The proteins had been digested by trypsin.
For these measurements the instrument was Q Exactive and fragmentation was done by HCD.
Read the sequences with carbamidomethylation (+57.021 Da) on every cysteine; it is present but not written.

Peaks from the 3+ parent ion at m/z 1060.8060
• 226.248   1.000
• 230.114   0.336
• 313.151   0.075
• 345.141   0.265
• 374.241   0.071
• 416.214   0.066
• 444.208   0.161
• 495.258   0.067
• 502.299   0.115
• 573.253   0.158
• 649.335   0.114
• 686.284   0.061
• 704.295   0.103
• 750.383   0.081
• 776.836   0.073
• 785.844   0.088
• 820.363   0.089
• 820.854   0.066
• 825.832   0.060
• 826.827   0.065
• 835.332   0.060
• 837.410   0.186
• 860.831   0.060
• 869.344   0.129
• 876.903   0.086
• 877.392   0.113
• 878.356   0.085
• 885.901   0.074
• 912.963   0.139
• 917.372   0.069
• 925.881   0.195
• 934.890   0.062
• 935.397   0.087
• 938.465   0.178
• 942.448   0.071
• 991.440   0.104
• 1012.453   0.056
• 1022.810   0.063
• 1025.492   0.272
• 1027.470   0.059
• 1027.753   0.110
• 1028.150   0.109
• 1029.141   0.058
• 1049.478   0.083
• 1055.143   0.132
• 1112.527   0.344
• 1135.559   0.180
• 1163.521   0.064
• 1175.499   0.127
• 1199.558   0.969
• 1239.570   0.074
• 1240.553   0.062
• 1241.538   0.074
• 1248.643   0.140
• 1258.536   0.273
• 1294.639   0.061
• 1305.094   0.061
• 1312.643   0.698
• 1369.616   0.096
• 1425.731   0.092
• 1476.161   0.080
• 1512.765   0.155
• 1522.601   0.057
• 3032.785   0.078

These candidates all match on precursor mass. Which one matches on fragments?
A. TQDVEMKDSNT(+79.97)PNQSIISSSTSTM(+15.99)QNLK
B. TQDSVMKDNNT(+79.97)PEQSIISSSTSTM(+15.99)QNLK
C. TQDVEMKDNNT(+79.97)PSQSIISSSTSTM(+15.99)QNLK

C, peptide TQDVEMKDNNT(+79.97)PSQSIISSSTSTM(+15.99)QNLK. Matches among the b and y ions: 21 for A, 18 for B and 23 for C.

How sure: probable
Interpreted peaks: 230.114: b2; 313.151: internal-PSQ; 345.141: b3; 374.241: y3; 416.214: a4; 444.208: b4; 502.299: y4; 573.253: b5; 649.335: y5; 686.284: b6-H2O; 704.295: b6; 750.383: y6; 785.844: b14-H3PO4²⁺; 825.832: b14-H2O²⁺; 837.410: y7; 869.344: b15-H2O²⁺; 878.356: b15²⁺; 885.901: b16-H3PO4²⁺; 912.963: y17²⁺; 925.881: b16-H2O²⁺; 934.890: b16²⁺; 935.397: b16²⁺ isotope; 938.465: y8; 942.448: b17-H3PO4²⁺; 991.440: b17²⁺; 1025.492: y9; 1028.150: parent-H3PO4³⁺; 1055.143: parent-NH3³⁺; 1112.527: y10; 1135.559: y11-CH4SO; 1175.499: b10; 1199.558: y11; 1248.643: y12-CH4SO; 1258.536: b11-H3PO4; 1294.639: y12-H2O; 1312.643: y12; 1425.731: y13; 1476.161: y26²⁺; 1512.765: y14; 1522.601: b13-H2O